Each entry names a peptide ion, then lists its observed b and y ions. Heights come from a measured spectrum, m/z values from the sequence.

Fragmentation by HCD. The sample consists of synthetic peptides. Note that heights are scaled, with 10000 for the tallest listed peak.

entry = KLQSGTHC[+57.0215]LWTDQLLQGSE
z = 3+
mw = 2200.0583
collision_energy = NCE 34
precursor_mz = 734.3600
148.06 <10000> "y1"
235.09 <4904> "y2"
242.19 <785> "b2"
292.11 <1766> "y3"
370.24 <785> "b3"
376.71 <196> "b7^2"
420.17 <2354> "y4"
456.72 <1961> "b8^2"
513.26 <2158> "b9^2"
533.26 <588> "y5"
606.30 <2158> "b10^2"
615.35 <392> "b6"
656.83 <1570> "b11^2"
714.34 <4904> "b12^2"
752.40 <981> "b7"
778.37 <5886> "b13^2"
834.91 <2747> "b14^2"
891.45 <392> "b15^2"
1025.52 <1177> "b9"
1211.60 <588> "b10"
END

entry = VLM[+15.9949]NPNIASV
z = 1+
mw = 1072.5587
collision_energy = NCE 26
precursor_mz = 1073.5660
360.20 <700> "b3"
474.24 <2100> "b4"
571.29 <600> "b5"
600.34 <9800> "y6"
685.33 <2800> "b6"
714.38 <2000> "y7"
798.42 <10000> "b7"
861.41 <1000> "y8"
869.45 <6802> "b8"
956.49 <2200> "b9"
END

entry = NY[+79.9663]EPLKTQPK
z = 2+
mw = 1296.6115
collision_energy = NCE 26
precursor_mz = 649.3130
147.11 <200> "y1"
244.17 <5298> "y2"
358.08 <6602> "b2"
372.22 <500> "y3"
406.26 <400> "y7^2"
470.78 <700> "y8^2"
473.27 <1700> "y4"
487.12 <6699> "b3"
576.26 <200> "b9^2"
584.18 <400> "b4"
592.29 <3000> "y9^2"
601.37 <1899> "y5"
697.26 <1200> "b5"
714.45 <400> "y6"
811.50 <10000> "y7"
825.35 <300> "b6"
926.40 <200> "b7"
940.55 <3301> "y8"
1054.46 <2500> "b8"
1183.58 <200> "y9"
END

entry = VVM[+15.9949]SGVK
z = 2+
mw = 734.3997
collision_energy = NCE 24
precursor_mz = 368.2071
147.11 <600> "y1"
199.14 <2400> "b2"
246.18 <100> "y2"
303.20 <400> "y3"
318.67 <1600> "y6^2"
346.18 <200> "b3"
390.23 <1500> "y4"
490.23 <300> "b5"
537.27 <10000> "y5"
636.34 <6201> "y6"
END

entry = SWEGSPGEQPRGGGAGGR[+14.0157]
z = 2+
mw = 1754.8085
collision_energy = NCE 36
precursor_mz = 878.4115
189.13 <2500> "y1"
274.12 <6401> "b2"
399.72 <1801> "y9^2"
403.16 <700> "b3"
460.18 <500> "b4"
463.75 <4800> "y10^2"
545.28 <2500> "y7"
605.31 <4299> "y13^2"
648.82 <600> "y14^2"
677.33 <10000> "y15^2"
741.86 <600> "y16^2"
1567.69 <800> "b17"
END

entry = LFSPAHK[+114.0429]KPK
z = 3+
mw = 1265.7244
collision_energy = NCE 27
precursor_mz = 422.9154
244.17 <1400> "y2"
261.16 <1100> "b2"
460.28 <4099> "y7^2"
503.79 <10000> "y8^2"
577.33 <5898> "y9^2"
614.40 <700> "y4"
751.46 <900> "y5"
822.49 <700> "y6"
919.55 <800> "y7"
END

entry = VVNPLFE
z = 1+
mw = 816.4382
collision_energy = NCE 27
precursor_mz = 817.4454
199.14 <300> "b2"
295.13 <1300> "y2"
313.19 <1801> "b3"
408.21 <200> "y3"
410.24 <2000> "b4"
505.27 <10000> "y4"
523.32 <2200> "b5"
619.31 <2300> "y5"
670.39 <2600> "b6"
END

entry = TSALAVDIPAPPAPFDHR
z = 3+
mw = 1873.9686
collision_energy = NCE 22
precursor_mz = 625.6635
189.09 <1000> "b2"
260.12 <1500> "b3"
312.18 <1000> "y2"
336.17 <600> "y5^2"
373.21 <1300> "b4"
420.21 <100> "y7^2"
444.25 <1200> "b5"
468.74 <10000> "y8^2"
504.26 <100> "y9^2"
543.31 <800> "b6"
552.78 <3999> "y10^2"
609.32 <1500> "y11^2"
658.34 <900> "b7"
666.84 <2100> "y12^2"
671.33 <1100> "y5"
716.37 <3301> "y13^2"
742.36 <200> "y6"
751.89 <5400> "y14^2"
771.42 <1600> "b8"
808.43 <2400> "y15^2"
839.42 <1801> "y7"
843.95 <2200> "y16^2"
887.47 <400> "y17^2"
936.47 <1700> "y8"
939.51 <1700> "b10"
1007.51 <200> "y9"
1104.56 <1200> "y10"
END

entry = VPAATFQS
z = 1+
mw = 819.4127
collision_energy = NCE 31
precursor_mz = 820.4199
197.13 <4800> "b2"
234.11 <5298> "y2"
268.17 <6499> "b3"
339.20 <10000> "b4"
381.18 <2300> "y3"
440.25 <8901> "b5"
587.32 <5200> "b6"
715.38 <4800> "b7"
721.35 <7100> "y7"
END

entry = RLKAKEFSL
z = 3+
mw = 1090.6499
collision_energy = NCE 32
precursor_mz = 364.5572
132.10 <10000> "y1"
219.13 <2800> "y2"
235.17 <1000> "b4^2"
270.19 <3701> "b2"
299.21 <2400> "b5^2"
363.73 <2600> "b6^2"
398.29 <2800> "b3"
437.27 <3000> "b7^2"
469.32 <3301> "b4"
480.78 <3899> "b8^2"
597.42 <3201> "b5"
623.34 <400> "y5"
694.38 <300> "y6"
726.46 <1600> "b6"
873.53 <200> "b7"
END

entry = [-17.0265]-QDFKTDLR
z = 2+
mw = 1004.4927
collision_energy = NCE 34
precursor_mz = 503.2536
175.12 <1000> "y1"
227.07 <100> "b2"
288.20 <10000> "y2"
316.69 <900> "y5^2"
390.22 <1400> "y6^2"
403.23 <1200> "y3"
502.23 <200> "b4"
504.28 <4700> "y4"
603.28 <400> "b5"
632.37 <1200> "y5"
718.30 <2100> "b6"
779.44 <100> "y6"
END

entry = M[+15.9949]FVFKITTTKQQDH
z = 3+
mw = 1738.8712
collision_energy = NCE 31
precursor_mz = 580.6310
156.08 <10000> "y1"
271.10 <1801> "y2"
295.11 <3999> "b2"
328.16 <1500> "y5^2"
378.69 <1000> "y6^2"
394.18 <4700> "b3"
399.16 <800> "y3"
429.21 <700> "y7^2"
479.73 <1500> "y8^2"
492.76 <200> "b8^2"
527.22 <1899> "y4"
536.28 <2300> "y9^2"
541.25 <700> "b4"
600.32 <2900> "y10^2"
655.32 <2300> "y5"
669.34 <200> "b5"
671.37 <400> "b11^2"
673.86 <8599> "y11^2"
723.39 <7300> "y12^2"
756.36 <2300> "y6"
782.43 <600> "b6"
792.91 <1600> "b13^2"
796.93 <2100> "y13^2"
857.41 <2100> "y7"
883.47 <300> "b7"
958.46 <3401> "y8"
1071.54 <1700> "y9"
END

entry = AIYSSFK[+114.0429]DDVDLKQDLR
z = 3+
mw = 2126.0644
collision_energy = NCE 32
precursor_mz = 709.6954
175.12 <1500> "y1"
185.13 <2900> "b2"
288.20 <10000> "y2"
330.20 <300> "y5^2"
348.19 <500> "b3"
386.74 <1300> "y6^2"
403.23 <1100> "y3"
435.22 <300> "b4"
493.79 <800> "y8^2"
531.29 <3401> "y4"
551.30 <500> "y9^2"
608.81 <800> "y10^2"
659.38 <2500> "y5"
729.88 <3401> "y11^2"
772.47 <2800> "y6"
803.42 <2800> "y12^2"
846.93 <3301> "y13^2"
887.49 <3501> "y7"
890.45 <5000> "y14^2"
971.98 <3899> "y15^2"
986.56 <2200> "y8"
1101.59 <2700> "y9"
1216.62 <4900> "y10"
1458.75 <900> "y11"
END

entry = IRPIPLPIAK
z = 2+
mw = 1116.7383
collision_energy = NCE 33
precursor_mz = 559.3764
147.11 <3301> "y1"
218.15 <3701> "y2"
270.19 <1000> "b2"
289.19 <2000> "b5^2"
331.23 <200> "y3"
345.74 <600> "b6^2"
394.26 <2600> "b7^2"
428.29 <2700> "y4"
450.81 <200> "b8^2"
480.33 <1300> "b4"
577.38 <300> "b5"
638.42 <1300> "y6"
690.47 <10000> "b6"
787.52 <100> "b7"
848.56 <1400> "y8"
900.60 <3000> "b8"
971.64 <1899> "b9"
END